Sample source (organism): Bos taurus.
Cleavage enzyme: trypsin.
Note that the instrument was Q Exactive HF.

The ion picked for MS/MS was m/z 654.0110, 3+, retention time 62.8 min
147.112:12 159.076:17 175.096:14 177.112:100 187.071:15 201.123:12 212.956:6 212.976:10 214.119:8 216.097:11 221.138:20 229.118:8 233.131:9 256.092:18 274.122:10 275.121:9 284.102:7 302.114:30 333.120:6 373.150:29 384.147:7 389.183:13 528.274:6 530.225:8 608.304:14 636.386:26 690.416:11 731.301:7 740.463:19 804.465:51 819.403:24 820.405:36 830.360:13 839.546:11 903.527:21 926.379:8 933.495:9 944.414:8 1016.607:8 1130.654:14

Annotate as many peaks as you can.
{"y1 +K": 147.112, "y6": 690.416, "y7 +N": 804.465, "y8 +V": 903.527, "y9 +L": 1016.607, "y10 +N": 1130.654, "b2 +DA": 187.071, "b5 +SQQ": 530.225, "b7 +SN": 731.301, "b8 +V": 830.360, "b9 +N": 944.414, "y7-CH4SO": 740.463, "b3-H2O": 256.092, "b4-H2O": 384.147, "b9-H2O": 926.379, "a2": 159.076, "int NAM(ox)": 333.120}

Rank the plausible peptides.
DASQQSNVNLVNAM(ox)LLVK
Confidence: 99%

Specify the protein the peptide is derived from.
D-3-phosphoglycerate dehydrogenase (PHGDH, Q5EAD2), residues 381 to 398.

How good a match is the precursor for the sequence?
The error is +0.8 ppm, given a calculated m/z of 654.0105.